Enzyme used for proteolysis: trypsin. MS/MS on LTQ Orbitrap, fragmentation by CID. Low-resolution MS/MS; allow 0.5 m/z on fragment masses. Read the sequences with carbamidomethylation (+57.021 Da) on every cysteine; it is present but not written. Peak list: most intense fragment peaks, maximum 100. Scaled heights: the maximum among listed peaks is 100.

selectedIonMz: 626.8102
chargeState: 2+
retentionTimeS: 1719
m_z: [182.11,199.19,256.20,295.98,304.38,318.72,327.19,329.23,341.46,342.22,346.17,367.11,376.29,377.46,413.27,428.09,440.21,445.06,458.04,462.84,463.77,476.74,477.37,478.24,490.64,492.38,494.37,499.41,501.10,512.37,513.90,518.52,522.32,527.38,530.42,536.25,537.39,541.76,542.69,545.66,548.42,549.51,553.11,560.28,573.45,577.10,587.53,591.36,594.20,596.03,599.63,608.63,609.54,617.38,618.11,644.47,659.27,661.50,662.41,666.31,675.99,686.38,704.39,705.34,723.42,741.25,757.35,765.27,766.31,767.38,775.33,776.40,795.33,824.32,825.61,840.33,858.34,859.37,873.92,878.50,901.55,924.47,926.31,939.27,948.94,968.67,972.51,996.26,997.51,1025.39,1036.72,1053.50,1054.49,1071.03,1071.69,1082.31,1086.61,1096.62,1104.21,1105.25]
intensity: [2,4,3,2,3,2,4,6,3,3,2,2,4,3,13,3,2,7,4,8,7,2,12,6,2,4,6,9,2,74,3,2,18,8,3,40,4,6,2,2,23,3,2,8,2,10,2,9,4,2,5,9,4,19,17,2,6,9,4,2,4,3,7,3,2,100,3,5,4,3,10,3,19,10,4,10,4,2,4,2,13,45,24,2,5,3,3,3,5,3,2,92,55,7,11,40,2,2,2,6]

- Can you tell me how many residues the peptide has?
  The peptide has 12 residues.

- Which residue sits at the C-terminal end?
  Y, tyrosine.

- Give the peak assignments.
  182.11 = y1 +Y, 329.23 = y2 +F, 458.04 = y3 +E, 741.25 = y6 +PGE, 840.33 = y7 +V, 1025.39 = y9 +GK, 1082.31 = y10 +G, 413.27 = b5, 512.37 = b6 +V, 666.31 = b8 +PG, 795.33 = b9 +E, 924.47 = b10 +E, 1071.69 = b11 +F, 536.25 = b11++, 494.37 = b6-H2O, 1053.50 = b11-H2O, 591.36 = b7-H2O or y11++, 618.11 = precursor-H2O++, 1054.49 = b11-H2O iso1

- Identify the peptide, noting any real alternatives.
  AVGGKVPGEEFY
Probability: 90%

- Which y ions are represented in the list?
  y1, y2, y3, y6, y7, y9 and y10.